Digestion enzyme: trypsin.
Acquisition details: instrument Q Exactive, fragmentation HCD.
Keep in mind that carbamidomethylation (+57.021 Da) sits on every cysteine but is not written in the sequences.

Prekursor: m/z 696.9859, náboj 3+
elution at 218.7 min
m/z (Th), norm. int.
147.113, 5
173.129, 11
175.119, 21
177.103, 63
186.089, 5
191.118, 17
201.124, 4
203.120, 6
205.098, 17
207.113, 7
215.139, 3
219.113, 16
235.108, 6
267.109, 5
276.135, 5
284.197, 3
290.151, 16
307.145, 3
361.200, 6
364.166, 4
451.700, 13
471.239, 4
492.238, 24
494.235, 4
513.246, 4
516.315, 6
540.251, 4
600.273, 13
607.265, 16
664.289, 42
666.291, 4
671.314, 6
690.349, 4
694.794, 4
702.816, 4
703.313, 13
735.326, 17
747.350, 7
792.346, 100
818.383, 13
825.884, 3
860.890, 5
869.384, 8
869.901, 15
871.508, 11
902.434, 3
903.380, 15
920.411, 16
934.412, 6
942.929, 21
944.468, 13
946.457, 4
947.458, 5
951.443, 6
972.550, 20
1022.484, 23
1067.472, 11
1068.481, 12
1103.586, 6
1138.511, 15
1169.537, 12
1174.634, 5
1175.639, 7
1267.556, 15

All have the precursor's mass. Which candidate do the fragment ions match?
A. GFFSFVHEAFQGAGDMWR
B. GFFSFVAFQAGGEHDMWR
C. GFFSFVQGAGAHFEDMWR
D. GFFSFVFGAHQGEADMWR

Option A: GFFSFVHEAFQGAGDMWR.

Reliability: 0.99
Fragment annotation: 175.119 [y1], 177.103 [a2], 186.089 [int(QG)], 191.118 [int(AF-CO)], 205.098 [b2], 207.113 [int(FS-CO)], 219.113 [int(AF)], 235.108 [int(FS)], 267.109 [int(HE)], 276.135 [int(FQ)], 361.200 [y2], 451.700 [y8-H2O^2+], 471.239 [int(SFVH)], 492.238 [y3], 513.246 [int(FVHE)], 607.265 [y4], 664.289 [y5], 702.816 [y12^2+], 735.326 [y6], 792.346 [y7], 825.884 [y14^2+], 860.890 [y15-NH3^2+], 869.384 [y15^2+], 903.380 [y8-NH3], 920.411 [y8], 934.412 [y16-NH3^2+], 942.929 [y16^2+], 951.443 [b8], 1022.484 [b9], 1067.472 [y9], 1068.481 [y9 iso1], 1138.511 [y10], 1169.537 [b10], 1267.556 [y11]